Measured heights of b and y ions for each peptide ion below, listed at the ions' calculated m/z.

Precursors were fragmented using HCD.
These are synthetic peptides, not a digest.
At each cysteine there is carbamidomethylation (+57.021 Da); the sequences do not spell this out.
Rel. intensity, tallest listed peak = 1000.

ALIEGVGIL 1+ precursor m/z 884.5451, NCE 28
753.451 : 380 (b8)
700.424 : 70 (y7)
640.366 : 1000 (b7)
587.340 : 150 (y6)
583.345 : 450 (b6)
484.277 : 410 (b5)
458.297 : 130 (y5)
427.255 : 140 (b4)
401.276 : 50 (y4)
302.207 : 60 (y3)
298.213 : 200 (b3)
245.186 : 50 (y2)
185.128 : 120 (b2)

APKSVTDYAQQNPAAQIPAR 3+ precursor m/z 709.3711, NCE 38
1193.639 : 20 (y11)
1065.580 : 100 (y10)
1061.526 : 50 (b10)
937.521 : 240 (y9)
933.468 : 120 (b9)
915.461 : 10 (y17++)
862.430 : 160 (b8)
823.478 : 1000 (y8)
726.426 : 240 (y7)
699.367 : 180 (b7)
655.389 : 460 (y6)
584.352 : 190 (y5)
483.293 : 40 (b5)
456.293 : 150 (y4)
431.719 : 40 (b8++)
412.243 : 100 (y8++)
384.224 : 40 (b4)
350.187 : 30 (b7++)
343.209 : 410 (y3)
297.192 : 70 (b3)
175.119 : 130 (y1)
169.097 : 150 (b2)

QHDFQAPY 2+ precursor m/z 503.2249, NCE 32
727.316 : 190 (b6)
656.279 : 100 (b5)
528.220 : 120 (b4)
381.152 : 60 (b3)
350.171 : 50 (y3)
328.643 : 20 (b5++)
279.134 : 1000 (y2)
266.125 : 50 (b2)
182.081 : 20 (y1)